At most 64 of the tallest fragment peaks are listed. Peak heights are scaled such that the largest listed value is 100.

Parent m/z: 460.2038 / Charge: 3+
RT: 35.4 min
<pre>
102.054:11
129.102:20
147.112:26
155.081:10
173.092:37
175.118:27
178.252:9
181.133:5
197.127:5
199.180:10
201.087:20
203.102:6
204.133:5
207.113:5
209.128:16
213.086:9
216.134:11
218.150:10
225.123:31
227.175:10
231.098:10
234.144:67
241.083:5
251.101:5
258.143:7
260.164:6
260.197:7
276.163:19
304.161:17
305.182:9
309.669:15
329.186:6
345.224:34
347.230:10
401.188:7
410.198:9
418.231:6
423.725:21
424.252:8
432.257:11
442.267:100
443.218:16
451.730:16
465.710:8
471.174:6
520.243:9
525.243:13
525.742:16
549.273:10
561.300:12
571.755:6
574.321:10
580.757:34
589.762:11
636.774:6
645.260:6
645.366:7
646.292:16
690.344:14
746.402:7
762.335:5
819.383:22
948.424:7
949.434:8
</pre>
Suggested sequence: AEETEEEEKER
ID confidence: very high
PTMs: none
Chemical formula: C54H87N15O27
Explained intensity: 30%
Stretches of unproven order: A1-E2
Peak labels: immonium E 102.054; a2 173.092; y1 175.118; b2 201.087; y2 304.161; y6-H2O++ 401.188; y6++ 410.198; y3 432.257; y7-H2O++ 465.710; y8++ 525.243; y8++ isotope 525.742; y4 561.300; y9-H2O++ 580.757; y9++ 589.762; y5 690.344; y6 819.383; y7 948.424

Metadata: The sample: organism: Saccharomyces cerevisiae. Digestion was done with trypsin. Frag. method: HCD.